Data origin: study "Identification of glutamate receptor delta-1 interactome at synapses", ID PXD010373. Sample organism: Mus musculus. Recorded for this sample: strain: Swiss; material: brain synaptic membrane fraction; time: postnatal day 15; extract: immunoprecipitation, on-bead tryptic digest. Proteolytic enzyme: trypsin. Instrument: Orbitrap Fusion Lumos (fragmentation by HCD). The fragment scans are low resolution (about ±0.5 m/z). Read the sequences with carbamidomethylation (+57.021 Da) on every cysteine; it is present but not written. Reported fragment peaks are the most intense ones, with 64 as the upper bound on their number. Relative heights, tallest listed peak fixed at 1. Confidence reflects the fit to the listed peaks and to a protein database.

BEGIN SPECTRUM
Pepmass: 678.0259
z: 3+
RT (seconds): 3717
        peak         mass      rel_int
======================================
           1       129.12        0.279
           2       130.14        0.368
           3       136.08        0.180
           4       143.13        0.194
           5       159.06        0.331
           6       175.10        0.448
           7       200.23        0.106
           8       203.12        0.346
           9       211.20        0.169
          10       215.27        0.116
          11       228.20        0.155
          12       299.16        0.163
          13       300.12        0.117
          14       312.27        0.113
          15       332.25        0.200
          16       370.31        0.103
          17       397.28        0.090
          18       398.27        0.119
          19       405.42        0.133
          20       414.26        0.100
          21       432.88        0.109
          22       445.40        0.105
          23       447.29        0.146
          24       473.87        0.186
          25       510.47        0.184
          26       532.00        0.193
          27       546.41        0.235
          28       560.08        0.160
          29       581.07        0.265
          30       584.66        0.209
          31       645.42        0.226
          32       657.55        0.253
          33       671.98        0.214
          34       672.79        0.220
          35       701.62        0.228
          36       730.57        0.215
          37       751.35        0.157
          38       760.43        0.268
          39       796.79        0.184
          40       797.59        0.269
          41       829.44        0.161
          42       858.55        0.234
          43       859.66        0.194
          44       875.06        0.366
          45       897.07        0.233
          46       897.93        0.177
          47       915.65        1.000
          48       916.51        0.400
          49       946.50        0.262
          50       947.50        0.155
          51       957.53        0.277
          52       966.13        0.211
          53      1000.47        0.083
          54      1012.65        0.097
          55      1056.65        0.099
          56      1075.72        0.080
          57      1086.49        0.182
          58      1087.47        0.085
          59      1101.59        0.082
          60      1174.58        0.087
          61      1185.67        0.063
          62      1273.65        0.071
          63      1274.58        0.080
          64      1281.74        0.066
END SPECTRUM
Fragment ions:
mz,ion
129.12,y1-H2O
130.14,y1-NH3
159.06,imm(W)
175.10,a2
203.12,b2
332.25,y3
447.29,y4
473.87,y8^2+
546.41,y5
645.42,y6
701.62,y12^2+
760.43,y7
915.65,y16^2+
946.50,y8
947.50,y8 M+1
966.13,y17^2+
1086.49,b10
1087.47,b10 M+1
1174.58,y10
1273.65,y11
ID: TTDDVVKVEVWDVVDKGK
How sure: almost certain, 98%
Not ruled out: none
Mods: none | Formula: C90H146N22O31 | Explained intensity: 42% | Protein's organism: Mus musculus | Measured neutral mass: 2031.056 Da